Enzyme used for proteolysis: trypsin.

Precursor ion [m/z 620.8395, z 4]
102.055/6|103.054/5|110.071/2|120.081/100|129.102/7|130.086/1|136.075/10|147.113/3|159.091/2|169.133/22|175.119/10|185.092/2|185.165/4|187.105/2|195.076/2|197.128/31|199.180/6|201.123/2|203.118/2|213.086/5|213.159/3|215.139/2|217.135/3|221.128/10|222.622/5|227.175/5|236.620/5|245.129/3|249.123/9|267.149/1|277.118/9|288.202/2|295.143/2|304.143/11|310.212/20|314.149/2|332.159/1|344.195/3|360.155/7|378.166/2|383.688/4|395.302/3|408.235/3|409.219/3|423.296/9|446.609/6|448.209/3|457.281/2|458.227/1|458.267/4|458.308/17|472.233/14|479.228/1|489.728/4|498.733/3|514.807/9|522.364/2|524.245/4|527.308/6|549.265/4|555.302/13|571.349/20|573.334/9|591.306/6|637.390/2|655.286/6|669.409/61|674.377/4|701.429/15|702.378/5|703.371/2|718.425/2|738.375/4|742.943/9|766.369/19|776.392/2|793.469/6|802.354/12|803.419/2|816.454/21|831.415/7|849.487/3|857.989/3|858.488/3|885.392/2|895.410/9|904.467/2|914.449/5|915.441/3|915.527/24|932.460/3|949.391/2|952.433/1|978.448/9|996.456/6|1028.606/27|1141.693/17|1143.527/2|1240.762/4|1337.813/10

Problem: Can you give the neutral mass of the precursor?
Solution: 2479.329 Da, i.e. (m/z − 1.00728) × 4.

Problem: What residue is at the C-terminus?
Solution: R (arginine).

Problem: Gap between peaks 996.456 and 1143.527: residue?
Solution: Between the peaks lies a gap of 147.071, matching phenylalanine (F), for which the residue mass is 147.068.

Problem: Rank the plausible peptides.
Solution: RM[+15.9949]PAFFETFPVILVDKDGIIR [99%]

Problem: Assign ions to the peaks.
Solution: 102.055 = imm(E), 120.081 = imm(F), 169.133 = internal PV-CO, 175.119 = y1, 185.165 = internal VI-CO, 197.128 = internal PV, 199.180 = internal IL-CO, 213.159 = internal VI, 217.135 = internal FP-CO, 221.128 = internal TF-CO, 227.175 = internal IL, 236.620 = b4++, 245.129 = internal FP, 249.123 = internal TF, 267.149 = internal FF-CO, 277.118 = internal FE, 288.202 = y2, 295.143 = internal FF, 304.143 = b2, 310.212 = internal PVI, 344.195 = internal FPV, 360.155 = internal FET-H2O, 378.166 = internal FET, 383.688 = b6++, 408.235 = b4-CH4SO, 423.296 = internal PVIL, 446.609 = y12+++, 448.209 = b7++, 457.281 = internal FPVI, 458.227 = internal VDKD, 458.267 = y8++, 458.308 = y4, 472.233 = b4, 489.728 = b8-H2O++, 498.733 = b8++, 514.807 = y9++, 522.364 = internal PVILV, 555.302 = b5-CH4SO, 571.349 = y10++, 573.334 = y5, 637.390 = internal PVILVD, 669.409 = y12++, 701.429 = y6, 738.375 = a6, 742.943 = y13++, 766.369 = b6, 793.469 = y14++, 816.454 = y7, 831.415 = b7-CH4SO, 857.989 = y15++, 858.488 = y15++ iso1, 895.410 = b7, 915.527 = y8, 932.460 = b8-CH4SO, 978.448 = b8-H2O, 996.456 = b8, 1028.606 = y9, 1141.693 = y10, 1143.527 = b9, 1240.762 = y11, 1337.813 = y12